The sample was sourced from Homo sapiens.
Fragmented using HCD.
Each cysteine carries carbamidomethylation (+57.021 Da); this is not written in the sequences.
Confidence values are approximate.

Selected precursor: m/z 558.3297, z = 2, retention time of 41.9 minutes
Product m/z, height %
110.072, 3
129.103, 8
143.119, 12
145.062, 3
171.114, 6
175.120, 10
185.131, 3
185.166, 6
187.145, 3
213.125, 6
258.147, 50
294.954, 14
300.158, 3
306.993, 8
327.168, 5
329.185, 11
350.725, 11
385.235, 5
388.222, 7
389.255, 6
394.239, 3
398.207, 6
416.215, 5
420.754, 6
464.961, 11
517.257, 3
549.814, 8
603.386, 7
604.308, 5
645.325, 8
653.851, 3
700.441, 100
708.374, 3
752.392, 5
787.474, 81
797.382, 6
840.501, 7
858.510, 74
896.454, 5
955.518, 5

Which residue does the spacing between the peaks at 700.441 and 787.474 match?
The interval measures 87.033 and matches serine (S), residue mass 87.032.

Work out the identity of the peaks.
175.12 [y1 +R]; 389.26 [y3 +IT]; 603.39 [y5 +TI]; 700.44 [y6 +P]; 350.73 [y6^2]; 787.47 [y7 +S]; 394.24 [y7^2]; 858.51 [y8 +A]; 145.06 [b2 +SG]; 258.15 [b3 +L]; 329.19 [b4 +A]; 416.22 [b5 +S]; 385.24 [y7-H2O^2]; 840.50 [y8-H2O]; 420.75 [y8-H2O^2]; 398.21 [b5-H2O]; 388.22 [a5]; 549.81 [parent-NH3^2]; 143.12 [int GL-CO]; 171.11 [int GL]; 185.13 [int LA]

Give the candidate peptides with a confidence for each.
SGLASPTIITR
Match probability: 99%

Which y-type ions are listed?
y1, y3, y5, y6, y7 and y8.